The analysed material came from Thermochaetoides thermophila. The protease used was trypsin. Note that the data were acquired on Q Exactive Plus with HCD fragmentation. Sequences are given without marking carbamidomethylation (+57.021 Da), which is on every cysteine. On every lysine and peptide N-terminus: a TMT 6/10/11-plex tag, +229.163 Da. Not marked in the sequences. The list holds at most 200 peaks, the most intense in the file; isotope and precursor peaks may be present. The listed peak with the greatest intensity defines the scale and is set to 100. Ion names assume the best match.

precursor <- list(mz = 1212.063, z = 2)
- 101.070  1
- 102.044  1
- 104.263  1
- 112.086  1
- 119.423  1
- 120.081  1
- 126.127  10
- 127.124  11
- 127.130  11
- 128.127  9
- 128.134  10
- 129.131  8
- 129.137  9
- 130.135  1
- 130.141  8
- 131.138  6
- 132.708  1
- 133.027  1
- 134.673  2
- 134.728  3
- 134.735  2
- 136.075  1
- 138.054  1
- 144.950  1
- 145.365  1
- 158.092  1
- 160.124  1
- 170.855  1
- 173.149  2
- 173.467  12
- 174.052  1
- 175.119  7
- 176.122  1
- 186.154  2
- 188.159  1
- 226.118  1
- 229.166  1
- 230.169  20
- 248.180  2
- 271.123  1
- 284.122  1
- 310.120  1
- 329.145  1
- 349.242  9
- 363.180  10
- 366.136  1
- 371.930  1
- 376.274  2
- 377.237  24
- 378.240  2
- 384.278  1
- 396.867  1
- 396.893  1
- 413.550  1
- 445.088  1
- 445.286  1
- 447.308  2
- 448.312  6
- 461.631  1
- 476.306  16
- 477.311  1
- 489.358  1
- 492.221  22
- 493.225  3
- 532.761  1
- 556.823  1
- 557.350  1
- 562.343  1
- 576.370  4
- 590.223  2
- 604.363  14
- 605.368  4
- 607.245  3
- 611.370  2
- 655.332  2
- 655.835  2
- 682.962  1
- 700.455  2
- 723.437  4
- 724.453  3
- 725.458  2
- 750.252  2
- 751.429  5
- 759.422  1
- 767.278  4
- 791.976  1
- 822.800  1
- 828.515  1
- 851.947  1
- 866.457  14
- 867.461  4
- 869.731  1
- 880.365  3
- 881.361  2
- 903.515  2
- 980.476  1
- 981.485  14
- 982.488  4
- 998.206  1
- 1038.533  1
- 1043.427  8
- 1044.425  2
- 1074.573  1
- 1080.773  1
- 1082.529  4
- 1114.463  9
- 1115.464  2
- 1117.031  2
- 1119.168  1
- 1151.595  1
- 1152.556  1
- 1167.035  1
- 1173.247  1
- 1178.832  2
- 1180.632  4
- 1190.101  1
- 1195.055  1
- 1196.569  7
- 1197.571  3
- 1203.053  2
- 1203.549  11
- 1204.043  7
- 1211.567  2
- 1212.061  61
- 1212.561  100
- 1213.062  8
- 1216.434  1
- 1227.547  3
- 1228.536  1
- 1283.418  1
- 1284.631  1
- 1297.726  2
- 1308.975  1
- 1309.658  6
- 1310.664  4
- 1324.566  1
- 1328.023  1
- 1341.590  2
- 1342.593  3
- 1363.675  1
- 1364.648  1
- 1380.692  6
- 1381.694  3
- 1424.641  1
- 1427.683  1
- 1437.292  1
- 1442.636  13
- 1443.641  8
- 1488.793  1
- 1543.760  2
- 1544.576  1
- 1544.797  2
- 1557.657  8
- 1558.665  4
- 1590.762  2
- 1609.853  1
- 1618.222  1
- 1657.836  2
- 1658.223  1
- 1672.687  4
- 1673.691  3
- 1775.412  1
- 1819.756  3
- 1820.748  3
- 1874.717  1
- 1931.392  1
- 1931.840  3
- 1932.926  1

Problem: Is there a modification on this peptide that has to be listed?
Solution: No, nothing to report.

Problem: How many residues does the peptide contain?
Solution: 18 residues in total.

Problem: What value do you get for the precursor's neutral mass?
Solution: Neutral mass: 2422.111 Da; formula: (m/z − 1.00728) × 2.

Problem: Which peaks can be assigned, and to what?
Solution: 101.070 is imm. Q | 112.086 is imm. R-NH3 | 120.081 is imm. F | 126.127 is tag reporter | 127.124 is tag reporter | 127.130 is tag reporter | 128.127 is tag reporter | 128.134 is tag reporter | 129.131 is tag reporter | 129.137 is tag reporter | 130.135 is tag reporter | 130.141 is tag reporter | 131.138 is tag reporter | 136.075 is imm. Y | 158.092 is y1-NH3+ | 175.119 is y1+ | 176.122 is y1+ M+1 | 230.169 is tag ion | 349.242 is a1+ | 363.180 is y3+ | 377.237 is b1+ | 378.240 is b1+ M+1 | 448.312 is a2+ | 476.306 is b2+ | 477.311 is b2+ M+1 | 492.221 is y4+ | 493.225 is y4+ M+1 | 576.370 is a3+ | 590.223 is y5-NH3+ | 604.363 is b3+ | 605.368 is b3+ M+1 | 607.245 is y5+ | 723.437 is a4+ | 750.252 is y6-NH3+ | 751.429 is b4+ | 767.278 is y6+ | 866.457 is b5+ | 867.461 is b5+ M+1 | 880.365 is y7+ | 881.361 is y7+ M+1 | 981.485 is b6+ | 982.488 is b6+ M+1 | 1043.427 is y8+ | 1044.425 is y8+ M+1 | 1082.529 is b7+ | 1114.463 is y9+ | 1115.464 is y9+ M+1 | 1196.569 is b8+ | 1197.571 is b8+ M+1 | 1203.053 is prec-H2O++ | 1203.549 is prec-NH3++ | 1204.043 is prec-NH3++ M+1 | 1212.061 is prec++ | 1212.561 is prec++ M+1 | 1213.062 is prec++ M+2 | 1227.547 is y10+ | 1309.658 is b9+ | 1310.664 is b9+ M+1 | 1324.566 is y11-NH3+ | 1341.590 is y11+ | 1342.593 is y11+ M+1 | 1363.675 is b10-NH3+ | 1380.692 is b10+ | 1381.694 is b10+ M+1 | 1442.636 is y12+ | 1443.641 is y12+ M+1 | 1543.760 is b11+ | 1557.657 is y13+ | 1558.665 is y13+ M+1 | 1672.687 is y14+ | 1673.691 is y14+ M+1 | 1819.756 is y15+ | 1820.748 is y15+ M+1

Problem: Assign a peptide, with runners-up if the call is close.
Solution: FVQFDDTNLAYLCDEGMR
ID confidence: 99%

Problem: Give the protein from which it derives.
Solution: Cobalamin-independent methionine synthase MetE C-terminal/archaeal domain-containing protein (CTHT_0019270, G0S313, Chaetomium thermophilum), residues 194 to 211.

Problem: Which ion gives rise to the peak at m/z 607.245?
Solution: The peak at m/z 607.245 is y5+: the last 5 residues (DEGMR), charge 1+.